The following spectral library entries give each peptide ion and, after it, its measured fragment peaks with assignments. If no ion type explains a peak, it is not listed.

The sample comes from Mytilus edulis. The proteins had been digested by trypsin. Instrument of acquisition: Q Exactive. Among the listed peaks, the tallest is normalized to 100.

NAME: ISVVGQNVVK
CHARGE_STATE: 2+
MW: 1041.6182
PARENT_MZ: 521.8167
m/e;intensity;ion
84.045;12;imm(Q-NH3)
84.081;18;imm(K-NH3)
86.097;100;imm(L/I)
87.055;6;imm(N)
101.071;7;imm(Q)
129.102;18;y1-H2O
130.086;5;y1-NH3
147.112;9;y1
173.128;19;a2
183.112;13;b2-H2O
201.123;19;b2
246.180;5;y2
282.180;15;b3-H2O
300.130;7;int(GQN)
300.191;4;b3
313.185;2;int(NVV)
399.197;12;int(VGQN)
459.290;5;y4
627.345;5;y6-NH3
644.370;36;y6
698.389;5;b7
743.438;36;y7
842.504;14;y8
929.536;15;y9
P(correct): 99%

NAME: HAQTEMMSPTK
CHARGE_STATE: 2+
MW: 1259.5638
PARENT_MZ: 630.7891
m/e;intensity;ion
102.055;5;imm(E)
104.052;9;imm(M)
110.071;100;imm(H)
129.102;39;y1-H2O
130.086;21;y1-NH3
147.112;37;y1
157.098;2;int(SP-CO)
171.112;8;int(PT-CO)
181.108;38;a2
185.091;3;int(SP)
199.108;6;int(PT)
200.102;2;int(AQ)
209.103;63;b2
213.087;2;int(TE-H2O)
230.150;7;y2-H2O
231.096;2;int(TE)
248.160;10;y2
284.126;2;b5++
301.152;3;int(AQT)
319.149;20;b3-H2O
327.201;4;y3-H2O
337.161;7;b3
345.212;45;y3
362.139;3;int(TEM)
414.234;6;y4-H2O
420.198;2;b4-H2O
432.245;23;y4
438.211;2;b4
490.194;3;int(QTEM)
549.241;3;b5-H2O
563.285;7;y5
567.252;15;b5
621.782;6;parent-H2O++
622.288;9;parent-H2O++ 13C
680.280;3;b6-H2O
694.323;8;y6
698.290;20;b6
823.360;4;y7
829.330;14;b7
898.353;15;b8-H2O
906.398;2;y8-H2O
916.363;17;b8
924.409;15;y8
1034.461;7;y9-H2O
1035.449;11;y9-NH3
1052.472;21;y9
1114.467;3;b10
1123.511;26;y10
P(correct): 99%

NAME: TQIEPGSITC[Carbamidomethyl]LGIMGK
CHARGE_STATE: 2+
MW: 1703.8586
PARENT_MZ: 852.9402
m/e;intensity;ion
129.102;68;y1-H2O
130.086;5;y1-NH3
147.112;8;y1
204.133;6;y2
212.102;7;b2-H2O
213.086;17;b2-NH3
230.113;100;b2
242.113;4;int(PGS)
335.173;16;y3
343.198;26;b3
355.195;7;int(PGSI)
455.210;6;b4-NH3
472.243;4;b4
505.280;6;y5
778.399;8;y7
861.428;6;y8-H2O
879.437;21;y8
992.525;5;y9
1136.580;29;y11
1233.628;80;y12
1362.656;8;y13
P(correct): 99%

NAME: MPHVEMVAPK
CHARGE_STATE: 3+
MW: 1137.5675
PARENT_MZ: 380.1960
m/e;intensity;ion
84.045;11;imm(E-H2O)
84.081;41;imm(K-NH3)
101.107;5;imm(K)
102.055;8;imm(E)
104.053;98;imm(M)
110.071;48;imm(H)
129.102;52;y1-H2O
130.086;21;y1-NH3
147.112;36;y1
226.154;21;y2-H2O
244.165;100;y2
297.637;2;b5++
315.201;32;y3
334.187;8;int(PHV)
360.158;7;int(VEM)
366.157;12;b3
414.270;9;y4
455.742;27;y8++
463.228;14;int(PHVE)
465.228;2;b4
497.214;7;int(HVEM)
504.268;12;y9++
545.309;5;y5
566.274;2;a5
594.269;21;b5
674.350;12;y6
693.331;8;int(PHVEMV)
725.306;6;b6
773.419;20;y7
910.472;5;y8
P(correct): 99%

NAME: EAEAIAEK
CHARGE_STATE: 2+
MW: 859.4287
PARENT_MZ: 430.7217
m/e;intensity;ion
84.045;31;imm(E-H2O)
84.081;60;imm(K-NH3)
86.097;100;imm(L/I)
101.107;5;imm(K)
102.055;54;a1
129.102;76;y1-H2O
130.086;30;y1-NH3
147.112;61;y1
173.092;35;a2
183.076;41;b2-H2O
201.087;31;b2
256.165;5;int(AIA)
258.144;29;y2-H2O
272.123;4;int(AEA)
276.155;24;y2
296.159;6;int(EAI-H2O)
312.118;30;b3-H2O
314.169;7;int(EAI)
329.180;2;y3-H2O
347.191;57;y3
383.155;13;b4-H2O
460.275;25;y4
496.244;2;b5-H2O
531.312;26;y5
642.345;12;y6-H2O
660.356;15;y6
P(correct): 99%